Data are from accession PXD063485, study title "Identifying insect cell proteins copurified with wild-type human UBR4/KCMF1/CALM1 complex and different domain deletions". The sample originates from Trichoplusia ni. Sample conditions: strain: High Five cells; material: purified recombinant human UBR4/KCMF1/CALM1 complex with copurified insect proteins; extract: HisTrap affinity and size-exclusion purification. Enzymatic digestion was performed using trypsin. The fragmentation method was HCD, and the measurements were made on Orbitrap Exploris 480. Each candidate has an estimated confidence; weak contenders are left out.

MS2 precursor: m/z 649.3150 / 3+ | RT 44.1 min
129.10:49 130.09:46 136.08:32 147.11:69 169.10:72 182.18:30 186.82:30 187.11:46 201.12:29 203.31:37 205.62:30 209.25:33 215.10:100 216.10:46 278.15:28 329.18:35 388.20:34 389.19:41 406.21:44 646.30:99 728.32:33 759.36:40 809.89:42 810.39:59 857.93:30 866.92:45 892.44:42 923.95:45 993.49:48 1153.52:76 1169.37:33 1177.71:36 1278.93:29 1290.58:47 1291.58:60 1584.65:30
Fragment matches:
  147.11 y1
  278.15 y2
  406.21 y3
  892.44 y7
  993.49 y8
  1153.52 y9
  1290.58 y10
  759.36 y12^2
  809.89 y13^2
  923.95 y15^2
  215.10 b2
  129.10 y1-18
  130.09 y1-17
  388.20 y3-18
  389.19 y3-17
  187.11 a2
  201.12 int TV
  216.10 int TN
  329.18 int ITN
  810.39 y13^2 13C
  1291.58 y10 13C
Proposed peptide: VDITNLHC(+57.02)TVC(+57.02)NLQMK
Confidence in the match: high
Lower-ranked matches: nothing close
Chemical formula: C80H136N24O26S3
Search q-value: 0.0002
Precursor neutral mass: 1944.923 Da
Order not shown by the fragments: N5-L6, V10-L13